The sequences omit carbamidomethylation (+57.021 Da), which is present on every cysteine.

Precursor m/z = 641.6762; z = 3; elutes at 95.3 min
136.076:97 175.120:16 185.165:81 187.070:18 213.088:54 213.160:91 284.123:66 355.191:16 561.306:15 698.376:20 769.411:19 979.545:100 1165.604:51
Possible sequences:
  VLYPDAVGEPLAHWVTR (strong, 90%)
Mods: none; Elemental formula: C90H135N23O24; Error: +0.9 ppm; Bonds covered: 7 of 16
Peak annotations: 175.12 y1 | 561.31 y4 | 698.38 y5 | 769.41 y6 | 979.55 y8 | 1165.60 y10 | 213.16 b2 | 185.17 a2 | 187.07 internal DA | 213.09 internal PD | 284.12 internal PDA | 136.08 imm(Y)

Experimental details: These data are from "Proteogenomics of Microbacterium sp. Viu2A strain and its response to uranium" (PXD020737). Material from Microbacterium sp. was analysed. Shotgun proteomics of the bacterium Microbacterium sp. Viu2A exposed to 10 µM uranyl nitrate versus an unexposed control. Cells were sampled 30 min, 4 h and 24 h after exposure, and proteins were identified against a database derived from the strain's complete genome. Recorded for this sample: strain: Viu2A. Protein digestion was performed with trypsin. Measurements were performed with Q Exactive HF as the instrument.